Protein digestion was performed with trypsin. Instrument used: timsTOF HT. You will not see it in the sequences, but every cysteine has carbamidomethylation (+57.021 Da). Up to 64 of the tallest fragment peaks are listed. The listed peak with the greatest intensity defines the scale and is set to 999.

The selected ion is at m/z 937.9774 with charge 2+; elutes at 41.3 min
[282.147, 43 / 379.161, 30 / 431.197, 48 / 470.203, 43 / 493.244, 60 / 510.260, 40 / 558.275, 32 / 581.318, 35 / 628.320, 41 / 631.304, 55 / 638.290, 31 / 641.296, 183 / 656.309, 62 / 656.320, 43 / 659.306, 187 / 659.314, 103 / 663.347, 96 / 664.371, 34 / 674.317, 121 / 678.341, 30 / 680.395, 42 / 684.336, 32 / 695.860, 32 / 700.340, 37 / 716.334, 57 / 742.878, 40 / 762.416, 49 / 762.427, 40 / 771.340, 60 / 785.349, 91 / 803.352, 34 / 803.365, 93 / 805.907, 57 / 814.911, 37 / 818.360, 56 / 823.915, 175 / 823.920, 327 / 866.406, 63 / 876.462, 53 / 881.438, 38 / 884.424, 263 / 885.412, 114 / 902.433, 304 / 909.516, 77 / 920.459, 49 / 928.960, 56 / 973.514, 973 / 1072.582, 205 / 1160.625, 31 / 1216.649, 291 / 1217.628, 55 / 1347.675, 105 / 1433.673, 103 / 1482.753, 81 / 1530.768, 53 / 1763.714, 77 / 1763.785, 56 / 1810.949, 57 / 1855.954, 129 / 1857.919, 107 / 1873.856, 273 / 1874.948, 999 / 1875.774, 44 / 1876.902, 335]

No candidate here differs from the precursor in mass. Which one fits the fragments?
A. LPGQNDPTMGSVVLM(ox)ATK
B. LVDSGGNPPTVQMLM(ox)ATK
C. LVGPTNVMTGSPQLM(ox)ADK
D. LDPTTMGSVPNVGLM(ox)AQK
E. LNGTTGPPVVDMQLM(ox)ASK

Option D. Ion matches (b and y): 2 for A, 1 for B, 1 for C, 14 for D and 1 for E.

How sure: high
Ion assignments: 493.244 = y4, 663.347 = y6, 762.416 = y7, 876.462 = y8, 973.514 = y9, 1072.582 = y10, 1216.649 = y12, 1347.675 = y13, 823.915 = y16^2+, 881.438 = y17^2+, 659.306 = b6, 716.334 = b7, 803.365 = b8, 902.433 = b9, 909.516 = y9-CH4SO, 814.911 = y16-H2O^2+, 510.260 = b5-H2O, 641.296 = b6-H2O, 785.349 = b8-H2O, 884.424 = b9-H2O, 928.960 = parent-H2O^2+, 1874.948 = parent, 431.197 = internal PTTM